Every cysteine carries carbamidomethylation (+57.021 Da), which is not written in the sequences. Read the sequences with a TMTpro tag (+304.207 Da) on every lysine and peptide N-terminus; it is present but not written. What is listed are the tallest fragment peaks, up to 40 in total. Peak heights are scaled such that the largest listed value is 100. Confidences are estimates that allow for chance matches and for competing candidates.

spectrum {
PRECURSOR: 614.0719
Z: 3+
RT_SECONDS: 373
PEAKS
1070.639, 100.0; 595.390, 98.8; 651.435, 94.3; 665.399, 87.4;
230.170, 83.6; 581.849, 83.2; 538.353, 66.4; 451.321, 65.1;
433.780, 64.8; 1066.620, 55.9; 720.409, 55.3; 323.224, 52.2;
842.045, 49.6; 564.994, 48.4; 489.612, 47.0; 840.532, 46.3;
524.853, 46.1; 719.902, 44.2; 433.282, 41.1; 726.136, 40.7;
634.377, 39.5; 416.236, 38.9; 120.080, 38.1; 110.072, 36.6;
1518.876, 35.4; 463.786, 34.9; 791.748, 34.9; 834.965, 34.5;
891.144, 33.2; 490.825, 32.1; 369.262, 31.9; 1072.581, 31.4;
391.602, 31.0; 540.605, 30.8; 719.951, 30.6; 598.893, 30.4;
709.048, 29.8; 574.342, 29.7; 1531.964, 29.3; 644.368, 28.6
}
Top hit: KEPLILSK 80%; alternatively KEPLIISK 20%
Observed mass: 1839.194 Da
Marked peaks for the leading candidate:
y1 451.321
y2 538.353
y3 651.435
b1(2+) 369.262
b2(2+) 433.780
b5(2+) 595.390

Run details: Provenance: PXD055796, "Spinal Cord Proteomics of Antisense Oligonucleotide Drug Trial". Sample source (organism): Homo sapiens. The sample: run type: fraction series; material: spinal cord tissue; extract: high-pH reversed-phase peptide fraction; fraction: 28. Digestion of the proteins employed trypsin. Fragmentation: HCD; instrument: Orbitrap Astral.